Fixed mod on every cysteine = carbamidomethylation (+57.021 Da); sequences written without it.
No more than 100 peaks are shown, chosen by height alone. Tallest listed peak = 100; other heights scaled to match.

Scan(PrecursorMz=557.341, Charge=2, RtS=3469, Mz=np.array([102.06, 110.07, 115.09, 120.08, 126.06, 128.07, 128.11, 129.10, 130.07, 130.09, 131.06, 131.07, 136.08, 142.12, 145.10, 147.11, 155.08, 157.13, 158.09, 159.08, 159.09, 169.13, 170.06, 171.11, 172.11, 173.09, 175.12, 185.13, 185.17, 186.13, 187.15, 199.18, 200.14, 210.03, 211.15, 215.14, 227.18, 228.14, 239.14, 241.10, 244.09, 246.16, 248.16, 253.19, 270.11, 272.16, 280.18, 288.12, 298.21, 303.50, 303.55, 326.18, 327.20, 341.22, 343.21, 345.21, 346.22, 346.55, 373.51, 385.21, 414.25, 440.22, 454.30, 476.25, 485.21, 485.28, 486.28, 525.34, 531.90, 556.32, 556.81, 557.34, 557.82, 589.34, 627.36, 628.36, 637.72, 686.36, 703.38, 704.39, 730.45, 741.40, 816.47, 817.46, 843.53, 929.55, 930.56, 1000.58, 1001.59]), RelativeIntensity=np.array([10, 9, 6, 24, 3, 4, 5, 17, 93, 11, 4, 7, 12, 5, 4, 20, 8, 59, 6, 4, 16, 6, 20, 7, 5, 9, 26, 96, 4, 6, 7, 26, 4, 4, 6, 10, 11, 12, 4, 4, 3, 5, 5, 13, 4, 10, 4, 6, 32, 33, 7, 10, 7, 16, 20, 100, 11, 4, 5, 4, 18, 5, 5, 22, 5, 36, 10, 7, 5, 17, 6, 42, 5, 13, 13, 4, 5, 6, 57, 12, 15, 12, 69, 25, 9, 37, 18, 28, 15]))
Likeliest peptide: IAILNLMPTK
P(correct): 99%
PTMs: none | Bonds covered: 9 of 9 | Order taken from the database: none
Fragment annotation:
ion	m/z
y1+	147.11
y2+	248.16
y3+	345.21
y4+	476.25
y5+	589.34
y6+	703.38
y7+	816.47
y8+	929.55
y9+	1000.58
b2+	185.13
b3+	298.21
b5+	525.34
y1-H2O+	129.10
y1-NH3+	130.09
y3-H2O+	327.20
y6-NH3+	686.36
a2+	157.13
prec++	557.34
internal IL-CO	199.18
internal LN-CO	200.14
internal IL	227.18
internal LN	228.14
internal ILN	341.22
internal ILNL	454.30
b2+ iso1	186.13
y3+ iso1	346.22
y6+ iso1	704.39
y7+ iso1	817.46
y9+ iso1	1001.59

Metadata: Species sampled: Cohnella sp. The sample: strain: 56 VKM B-36720; genome: JAZDQE000000000; material: culture supernatant (secretome); extract: in-gel tryptic digest. The protease used was trypsin. Which instrument and fragmentation? Q Exactive HF and HCD.